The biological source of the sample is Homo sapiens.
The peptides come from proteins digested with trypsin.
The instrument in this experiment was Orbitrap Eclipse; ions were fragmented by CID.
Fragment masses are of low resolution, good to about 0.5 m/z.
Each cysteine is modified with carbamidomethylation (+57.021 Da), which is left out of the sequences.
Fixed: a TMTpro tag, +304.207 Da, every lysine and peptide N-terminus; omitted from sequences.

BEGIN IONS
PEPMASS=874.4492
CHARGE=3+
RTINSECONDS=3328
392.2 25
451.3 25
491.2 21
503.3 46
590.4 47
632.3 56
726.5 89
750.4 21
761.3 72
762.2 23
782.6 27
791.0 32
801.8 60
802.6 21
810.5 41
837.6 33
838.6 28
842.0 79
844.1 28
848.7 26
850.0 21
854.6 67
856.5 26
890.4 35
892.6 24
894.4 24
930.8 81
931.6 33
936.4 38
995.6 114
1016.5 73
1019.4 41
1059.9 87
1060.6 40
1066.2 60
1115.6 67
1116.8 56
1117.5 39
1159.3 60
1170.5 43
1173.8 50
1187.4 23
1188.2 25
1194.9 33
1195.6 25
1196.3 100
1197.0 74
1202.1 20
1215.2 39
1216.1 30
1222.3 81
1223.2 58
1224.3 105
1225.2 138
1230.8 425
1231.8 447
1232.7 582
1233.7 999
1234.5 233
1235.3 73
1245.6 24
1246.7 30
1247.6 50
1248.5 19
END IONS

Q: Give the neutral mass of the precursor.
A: 2620.326 Da; that is (m/z − 1.00728) times 3.

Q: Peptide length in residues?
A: Residues: 17.

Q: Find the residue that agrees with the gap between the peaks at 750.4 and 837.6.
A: The gap amounts to 87.2; the matching residue is serine (S) at residue mass 87.0.

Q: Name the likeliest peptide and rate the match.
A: SVVCSGFEKEEEENLTR, 99%

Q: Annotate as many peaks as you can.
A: y4 at 503.3, y5 at 632.3, y6 at 761.3, y7 at 890.4, y8 at 1019.4, y9^2 at 726.5, y10^2 at 791.0, y13^2 at 936.4, y14^2 at 1016.5, y15^2 at 1066.2, y16^2 at 1115.6, b1 at 392.2, b2 at 491.2, b3 at 590.4, b4 at 750.4, b5 at 837.6, b6 at 894.4, b8 at 1170.5, b11^2 at 930.8, b12^2 at 995.6, b13^2 at 1059.9, b15^2 at 1173.8, b16^2 at 1224.3, y6 13C at 762.2

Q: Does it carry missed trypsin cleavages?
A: The peptide has 1, after K9.

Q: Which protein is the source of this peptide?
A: Cx9C motif-containing protein 4 (CMC4, P56277), residues 47 to 63.